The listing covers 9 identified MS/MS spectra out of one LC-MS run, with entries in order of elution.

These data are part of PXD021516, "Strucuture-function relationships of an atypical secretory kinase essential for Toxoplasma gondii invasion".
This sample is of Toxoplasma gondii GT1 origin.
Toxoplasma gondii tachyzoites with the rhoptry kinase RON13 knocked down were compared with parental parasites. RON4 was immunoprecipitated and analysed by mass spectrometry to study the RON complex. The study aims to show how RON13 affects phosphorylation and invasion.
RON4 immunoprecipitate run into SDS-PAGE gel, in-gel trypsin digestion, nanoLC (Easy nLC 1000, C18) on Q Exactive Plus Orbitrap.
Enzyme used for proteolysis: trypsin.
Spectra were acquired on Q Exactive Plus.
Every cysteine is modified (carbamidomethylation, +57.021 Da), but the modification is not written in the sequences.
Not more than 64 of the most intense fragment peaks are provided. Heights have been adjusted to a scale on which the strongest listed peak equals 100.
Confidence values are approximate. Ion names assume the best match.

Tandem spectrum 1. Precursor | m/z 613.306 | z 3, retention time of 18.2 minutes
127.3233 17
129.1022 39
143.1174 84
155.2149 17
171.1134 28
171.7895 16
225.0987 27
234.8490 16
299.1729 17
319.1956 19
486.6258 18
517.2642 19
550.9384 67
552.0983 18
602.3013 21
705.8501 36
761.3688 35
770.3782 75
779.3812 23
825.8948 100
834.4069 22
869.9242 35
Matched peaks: y1-18 129.1022; a2 143.1174; b2 171.1134; b3 299.1729; y3 319.1956; y13^2+ 705.8501; y7-18 761.3688; y14^2+ 770.3782; y7 779.3812; y15-17^2+ 825.8948; y15^2+ 834.4069; y16^2+ 869.9242
Match: VAQETTETAKETTETAK (fairly confident)
PTMs: none; Calculated monoisotopic mass: 1836.8953 Da; Cleavages seen: 6 of 16; Protein match: Cell division protein CDC48AP (TGGT1_321640, S7UJ74); Protein positions: 1011-1027

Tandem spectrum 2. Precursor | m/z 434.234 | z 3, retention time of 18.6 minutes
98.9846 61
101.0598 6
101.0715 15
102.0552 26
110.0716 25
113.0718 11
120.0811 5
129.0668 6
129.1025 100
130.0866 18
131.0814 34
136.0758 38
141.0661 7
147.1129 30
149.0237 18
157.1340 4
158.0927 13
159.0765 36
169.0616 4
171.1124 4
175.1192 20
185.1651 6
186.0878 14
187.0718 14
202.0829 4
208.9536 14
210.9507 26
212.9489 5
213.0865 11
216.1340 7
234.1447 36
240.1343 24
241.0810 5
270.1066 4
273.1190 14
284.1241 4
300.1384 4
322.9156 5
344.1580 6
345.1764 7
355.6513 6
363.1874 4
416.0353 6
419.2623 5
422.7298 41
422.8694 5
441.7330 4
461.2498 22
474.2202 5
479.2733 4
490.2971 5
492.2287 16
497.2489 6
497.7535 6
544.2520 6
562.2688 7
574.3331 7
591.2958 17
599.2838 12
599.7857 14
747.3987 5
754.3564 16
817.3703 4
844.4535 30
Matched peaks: y1-18 129.1025; y1-17 130.0866; a2 131.0814; b2-18 141.0661; y1 147.1129; b2 159.0765; b3 273.1190; internal PDA 284.1241; b4 344.1580; y4 419.2623; y9^2+ 422.7298; y10^2+ 479.2733; y5 490.2971; y8 747.3987; y9 844.4535
Match: ASNALPDAAASGKK (confident)
PTMs: none; Calculated monoisotopic mass: 1299.6783 Da; Cleavages seen: 8 of 13; Protein match: WD domain, G-beta repeat-containing protein (TGGT1_315140, S7UMA9); Protein positions: 449-462

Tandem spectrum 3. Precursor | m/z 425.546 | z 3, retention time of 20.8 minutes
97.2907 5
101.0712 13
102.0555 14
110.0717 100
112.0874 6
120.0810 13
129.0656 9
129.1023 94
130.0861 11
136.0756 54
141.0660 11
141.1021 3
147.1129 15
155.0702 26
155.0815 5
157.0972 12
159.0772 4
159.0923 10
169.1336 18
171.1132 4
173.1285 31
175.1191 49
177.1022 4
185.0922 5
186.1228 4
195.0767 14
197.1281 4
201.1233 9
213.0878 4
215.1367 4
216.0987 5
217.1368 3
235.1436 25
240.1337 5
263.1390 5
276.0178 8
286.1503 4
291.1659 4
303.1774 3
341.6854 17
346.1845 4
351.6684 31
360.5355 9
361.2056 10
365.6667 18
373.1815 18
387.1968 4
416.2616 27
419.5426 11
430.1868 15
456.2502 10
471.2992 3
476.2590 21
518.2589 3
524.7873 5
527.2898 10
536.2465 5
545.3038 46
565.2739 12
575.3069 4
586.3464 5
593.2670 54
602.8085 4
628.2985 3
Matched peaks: Q immonium 101.0712; E immonium 102.0555; H immonium 110.0717; R-17 immonium 112.0874; Y immonium 136.0756; y1 175.1191; y2-17 286.1503; y2 303.1774; y5^2+ 341.6854; b6^2+ 365.6667; b3 373.1815; y3 416.2616; parent-18^3+ 419.5426; b7^2+ 430.1868; y4-18 527.2898; b4 536.2465; y4 545.3038; a5 565.2739; b5 593.2670
Match: RSEYGHELQR (confident)
PTMs: none; Calculated monoisotopic mass: 1273.6163 Da; Cleavages seen: 7 of 9; Protein match: Protein phosphatase 2C domain-containing protein (TGGT1_218590, S7WA48); Protein positions: 720-729

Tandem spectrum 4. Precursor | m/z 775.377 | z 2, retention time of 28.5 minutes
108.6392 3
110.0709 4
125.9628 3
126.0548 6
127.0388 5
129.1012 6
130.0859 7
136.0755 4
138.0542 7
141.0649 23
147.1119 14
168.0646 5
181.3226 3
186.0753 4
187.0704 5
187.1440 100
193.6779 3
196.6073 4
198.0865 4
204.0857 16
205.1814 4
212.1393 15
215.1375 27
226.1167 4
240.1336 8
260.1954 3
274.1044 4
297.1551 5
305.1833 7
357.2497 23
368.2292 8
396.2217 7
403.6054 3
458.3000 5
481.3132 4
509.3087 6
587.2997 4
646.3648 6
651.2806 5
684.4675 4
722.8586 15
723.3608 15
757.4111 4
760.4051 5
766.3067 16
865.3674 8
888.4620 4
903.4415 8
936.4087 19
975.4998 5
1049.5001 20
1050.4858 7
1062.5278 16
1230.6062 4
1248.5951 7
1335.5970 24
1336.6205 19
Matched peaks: y1-18 129.1012; y1-17 130.0859; y1 147.1119; internal GE 187.0704; a2 187.1440; b2 215.1375; y2 260.1954; internal SGE 274.1044; y3 357.2497; y4 458.3000; y6 646.3648; y7 760.4051; y8 888.4620; y9 975.4998; y10 1062.5278; y12 1248.5951; y13 1335.5970
Match: TISGESSQNGMTPLK (confident)
PTMs: none; Calculated monoisotopic mass: 1548.7454 Da; Cleavages seen: 11 of 14; Protein match: RhoGAP domain-containing protein (TGGT1_233300, S7V300); Protein positions: 338-352

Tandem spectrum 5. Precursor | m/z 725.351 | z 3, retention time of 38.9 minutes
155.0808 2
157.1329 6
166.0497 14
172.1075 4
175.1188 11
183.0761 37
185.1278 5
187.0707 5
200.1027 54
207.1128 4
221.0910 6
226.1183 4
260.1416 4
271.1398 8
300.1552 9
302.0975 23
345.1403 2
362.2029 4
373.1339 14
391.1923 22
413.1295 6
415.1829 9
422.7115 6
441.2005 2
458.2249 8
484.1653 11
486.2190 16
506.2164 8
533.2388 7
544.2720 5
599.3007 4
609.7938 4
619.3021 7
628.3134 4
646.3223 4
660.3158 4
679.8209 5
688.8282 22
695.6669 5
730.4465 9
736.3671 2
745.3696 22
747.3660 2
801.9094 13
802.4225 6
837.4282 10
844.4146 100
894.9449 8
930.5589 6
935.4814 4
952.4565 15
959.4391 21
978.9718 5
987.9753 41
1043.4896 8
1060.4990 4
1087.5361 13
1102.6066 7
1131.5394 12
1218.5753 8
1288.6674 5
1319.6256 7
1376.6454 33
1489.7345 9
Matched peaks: internal AL-28 157.1329; a2 172.1075; y1 175.1188; b2-17 183.0761; internal AL 185.1278; internal AD 187.0707; b2 200.1027; internal PQ 226.1183; internal MK 260.1416; b3 271.1398; internal DAL 300.1552; internal ADD 302.0975; internal ADDA 373.1339; y3 391.1923; internal DDAL 415.1829; y7^2+ 422.7115; b5-17 484.1653; y4 506.2164; y9^2+ 544.2720; b12-18^2+ 599.3007; y10^2+ 609.7938; y5 619.3021; y11^2+ 660.3158; y12-18^2+ 679.8209; y12^2+ 688.8282; y13-18^2+ 736.3671; y13^2+ 745.3696; y6 747.3660; y14^2+ 801.9094; y15^2+ 837.4282; y7 844.4146; y16^2+ 894.9449; y17^2+ 952.4565; y8 959.4391; y18-18^2+ 978.9718; y18^2+ 987.9753; y19-17^2+ 1043.4896; y9 1087.5361; y10 1218.5753; y11 1319.6256; y12 1376.6454; y13 1489.7345
Match: AQADDALIGTMKDPQLDSER (confident)
PTMs: none; Calculated monoisotopic mass: 2173.0321 Da; Cleavages seen: 17 of 19; Protein match: Putative ubiquinol cytochrome c oxidoreductase (TGGT1_320220, S7UK06); Protein positions: 399-418

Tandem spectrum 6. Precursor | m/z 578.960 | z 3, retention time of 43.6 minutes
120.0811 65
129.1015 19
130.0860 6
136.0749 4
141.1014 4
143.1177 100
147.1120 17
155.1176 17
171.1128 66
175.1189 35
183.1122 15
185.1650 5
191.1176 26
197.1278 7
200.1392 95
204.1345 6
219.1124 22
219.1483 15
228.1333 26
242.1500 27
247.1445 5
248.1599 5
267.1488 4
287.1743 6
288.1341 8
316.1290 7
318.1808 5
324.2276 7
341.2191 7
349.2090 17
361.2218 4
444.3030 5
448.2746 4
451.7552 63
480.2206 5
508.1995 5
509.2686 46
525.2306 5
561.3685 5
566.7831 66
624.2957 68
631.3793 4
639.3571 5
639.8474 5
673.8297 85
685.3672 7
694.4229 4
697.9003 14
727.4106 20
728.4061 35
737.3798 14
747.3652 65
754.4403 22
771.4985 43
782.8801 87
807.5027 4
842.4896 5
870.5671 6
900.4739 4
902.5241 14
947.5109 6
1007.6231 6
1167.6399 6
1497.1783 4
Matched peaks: F immonium 120.0811; a2 143.1177; b2 171.1128; y1 175.1189; internal AF-28 191.1176; internal AF 219.1124; internal FV-28 219.1483; b3 242.1500; internal FV 247.1445; y4^2+ 287.1743; internal AFV 318.1808; y3 444.3030; y7^2+ 451.7552; y8^2+ 509.2686; y9^2+ 566.7831; y10^2+ 624.2957; y11^2+ 673.8297; y5-17 685.3672; y12^2+ 747.3652; y13^2+ 782.8801
Match: GLAFVDDDSLEEIRR (confident)
PTMs: none; Calculated monoisotopic mass: 1733.8584 Da; Cleavages seen: 10 of 14; Protein match: glutamine--tRNA ligase (TGGT1_217460, S7V1H6); Protein positions: 364-378
Probable co-eluting peptide: NILVQCHVPLLVTTK [z=3] - y1 147.1120; b2 228.1333; y2 248.1599; b3 341.2191; y3 349.2090; y4 448.2746; y7 771.4985; y8 870.5671; y9 1007.6231

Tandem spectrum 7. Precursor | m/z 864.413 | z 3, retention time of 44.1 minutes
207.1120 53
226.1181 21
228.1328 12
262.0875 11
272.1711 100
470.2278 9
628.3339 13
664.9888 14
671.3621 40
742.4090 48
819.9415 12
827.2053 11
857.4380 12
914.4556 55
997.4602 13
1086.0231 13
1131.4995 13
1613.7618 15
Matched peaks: a2 207.1120; internal PQ 226.1181; internal GGL 228.1328; y7 742.4090; y8 857.4380; y9 914.4556; y22^2+ 1086.0231; y16 1613.7618
Match: SFWGGLSDKPSASEDLGDAPQEGIK (fairly confident)
PTMs: none; Calculated monoisotopic mass: 2590.2187 Da; Cleavages seen: 5 of 24; Protein match: Transmembrane protein (TGGT1_218240, S7WA73); Protein positions: 965-989

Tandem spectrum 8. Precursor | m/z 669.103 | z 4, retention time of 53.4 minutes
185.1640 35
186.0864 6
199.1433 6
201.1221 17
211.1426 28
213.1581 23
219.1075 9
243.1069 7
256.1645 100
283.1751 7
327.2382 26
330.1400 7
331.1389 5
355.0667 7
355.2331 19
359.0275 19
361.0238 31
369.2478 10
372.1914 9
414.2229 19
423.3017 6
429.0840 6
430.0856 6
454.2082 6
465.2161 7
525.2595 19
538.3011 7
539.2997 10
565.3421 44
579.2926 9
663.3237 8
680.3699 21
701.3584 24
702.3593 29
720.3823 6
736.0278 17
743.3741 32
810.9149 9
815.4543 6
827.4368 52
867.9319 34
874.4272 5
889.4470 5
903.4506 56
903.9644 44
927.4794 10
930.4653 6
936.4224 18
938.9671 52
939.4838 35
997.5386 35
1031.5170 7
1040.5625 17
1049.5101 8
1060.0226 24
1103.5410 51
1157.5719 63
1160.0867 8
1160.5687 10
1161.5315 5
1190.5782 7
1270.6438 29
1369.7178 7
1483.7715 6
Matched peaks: internal VL-28 185.1640; internal GQ 186.0864; internal VV 199.1433; internal LS 201.1221; internal VL 213.1581; internal GGQ 243.1069; b3 256.1645; y4^2+ 283.1751; a4 327.2382; internal SGGQ 330.1400; internal ICG 331.1389; b4 355.2331; internal GVVL 369.2478; y6^2+ 414.2229; y4 565.3421; y9^2+ 579.2926; y5 680.3699; b16^2+ 702.3593; y21^3+ 736.0278; y13^2+ 810.9149; y6 827.4368; y15^2+ 867.9319; y16^2+ 903.4506; y17-17^2+ 930.4653; y17^2+ 938.9671; y8 997.5386; y19^2+ 1031.5170; y20^2+ 1060.0226; y21^2+ 1103.5410; y9 1157.5719; y22^2+ 1160.0867; y10 1270.6438; y11 1369.7178; y12 1483.7715
Match: VGVVLSGGQAAGGHNVICGIFDYVKR (confident)
PTMs: only the fixed ones; Calculated monoisotopic mass: 2672.3857 Da; Cleavages seen: 17 of 25; Protein match: Pyrophosphate--fructose 6-phosphate 1-phosphotransferase (TGGT1_226960, A0A125YKV5); Protein positions: 133-158

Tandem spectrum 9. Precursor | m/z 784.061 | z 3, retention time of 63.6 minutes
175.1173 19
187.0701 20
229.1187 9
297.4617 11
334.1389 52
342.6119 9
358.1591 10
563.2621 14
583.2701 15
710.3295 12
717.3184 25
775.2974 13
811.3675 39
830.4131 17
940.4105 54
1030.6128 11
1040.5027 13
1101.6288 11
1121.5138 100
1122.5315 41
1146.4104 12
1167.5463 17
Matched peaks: y1 175.1173; b2 229.1187; b3 358.1591; y5 563.2621; b6-18 583.2701; y6 710.3295; y7 811.3675; y8 940.4105; y10 1167.5463
Match: IDEAATILQEVQVETFGAMER (fairly confident)
PTMs: none; Calculated monoisotopic mass: 2349.1522 Da; Cleavages seen: 8 of 20; Protein match: Putative 26s proteasome subunit p55 (TGGT1_261210, A0A125YZG8); Protein positions: 181-201